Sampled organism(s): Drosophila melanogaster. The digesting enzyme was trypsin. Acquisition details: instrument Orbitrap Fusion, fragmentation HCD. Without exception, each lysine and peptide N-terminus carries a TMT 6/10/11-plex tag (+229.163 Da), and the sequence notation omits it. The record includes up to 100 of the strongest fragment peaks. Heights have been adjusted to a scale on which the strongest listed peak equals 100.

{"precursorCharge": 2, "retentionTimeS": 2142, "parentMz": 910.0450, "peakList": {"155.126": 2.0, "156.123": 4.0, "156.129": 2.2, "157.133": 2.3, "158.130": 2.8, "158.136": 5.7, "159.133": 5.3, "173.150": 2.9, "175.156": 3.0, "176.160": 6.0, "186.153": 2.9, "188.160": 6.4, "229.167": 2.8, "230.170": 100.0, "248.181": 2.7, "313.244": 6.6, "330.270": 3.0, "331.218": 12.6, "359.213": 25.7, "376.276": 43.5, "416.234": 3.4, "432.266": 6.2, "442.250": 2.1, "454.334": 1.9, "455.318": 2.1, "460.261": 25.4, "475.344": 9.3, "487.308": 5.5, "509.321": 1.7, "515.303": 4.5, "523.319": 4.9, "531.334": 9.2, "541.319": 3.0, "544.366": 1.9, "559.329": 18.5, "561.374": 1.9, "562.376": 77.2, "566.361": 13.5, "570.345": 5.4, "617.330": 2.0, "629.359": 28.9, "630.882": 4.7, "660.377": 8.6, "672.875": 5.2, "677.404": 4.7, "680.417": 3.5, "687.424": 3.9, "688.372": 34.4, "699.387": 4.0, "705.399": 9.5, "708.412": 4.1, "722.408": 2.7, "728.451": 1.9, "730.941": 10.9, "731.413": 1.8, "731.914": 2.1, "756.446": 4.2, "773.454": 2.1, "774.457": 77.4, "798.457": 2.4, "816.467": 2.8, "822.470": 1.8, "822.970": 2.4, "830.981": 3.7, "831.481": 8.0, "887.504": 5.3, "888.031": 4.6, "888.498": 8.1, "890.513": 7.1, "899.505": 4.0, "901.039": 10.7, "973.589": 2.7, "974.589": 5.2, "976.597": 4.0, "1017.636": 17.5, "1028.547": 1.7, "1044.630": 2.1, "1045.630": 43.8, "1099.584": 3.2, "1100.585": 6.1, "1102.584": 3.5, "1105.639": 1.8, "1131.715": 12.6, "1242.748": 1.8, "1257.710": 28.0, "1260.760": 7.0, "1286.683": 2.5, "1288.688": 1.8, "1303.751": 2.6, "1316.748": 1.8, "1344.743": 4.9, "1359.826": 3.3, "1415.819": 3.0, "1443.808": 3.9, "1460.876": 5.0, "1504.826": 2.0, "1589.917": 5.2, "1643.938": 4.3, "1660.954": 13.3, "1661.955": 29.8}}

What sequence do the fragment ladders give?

The precursor sits at m/z 910.0450 with charge 2+, so the neutral mass is 1818.075 Da.

y series, read from the C-terminus, beginning at water plus a proton (19.018):
y1 376.276: +357.258 = K(+229.16)
y2 475.344: +99.068 = V
y3 562.376: +87.032 = S
y4 677.404: +115.028 = D
y5 774.457: +97.053 = P
y6 1131.715: +357.258 = K(+229.16)
y7 1260.760: +129.045 = E
y8 1359.826: +99.066 = V
y9 1460.876: +101.050 = T
Mass difference, last y ion to MH+: 358.21 = E with the terminal +229.16

b series (read from the N-terminus; start 1.007, a proton):
b1 359.213: +358.206 = E with the terminal +229.16
b2 460.261: +101.048 = T
b3 559.329: +99.068 = V
b4 688.372: +129.043 = E
b5 1045.630: +357.258 = K(+229.16)
b7 1257.710: +212.080 = a gap (could be D + P, in either order)
b8 1344.743: +87.033 = S
b9 1443.808: +99.065 = V
Last b -> MH+ - H2O (whole peptide): 357.26 = K(+229.16)

Peptide matched to the spectrum: ETVEKPDSVK, computed mass 1818.071 Da.

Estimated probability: 99%
Ion assignments:
ion	m/z
y1	376.276
y2	475.344
y3	562.376
y4	677.404
y5	774.457
y6	1131.715
y6²⁺	566.361
y7	1260.760
y7²⁺	630.882
y8	1359.826
y8²⁺	680.417
y9	1460.876
y9²⁺	730.941
b1	359.213
b2	460.261
b3	559.329
b4	688.372
b5	1045.630
b5²⁺	523.319
b7	1257.710
b7²⁺	629.359
b8	1344.743
b8²⁺	672.875
b9	1443.808
b9²⁺	722.408
y3-H2O	544.366
y4-NH3	660.377
y5-H2O	756.446
y7-H2O	1242.748
b2-H2O	442.250
b3-H2O	541.319
a1	331.218
a2	432.266
a3	531.334
a5	1017.636
a8	1316.748
a9	1415.819
p-H2O²⁺	901.039
internal KP	455.318
internal EK	487.308
internal KPD	570.345
internal TVEK	687.424
internal EKPD	699.387
cleaved tag	230.170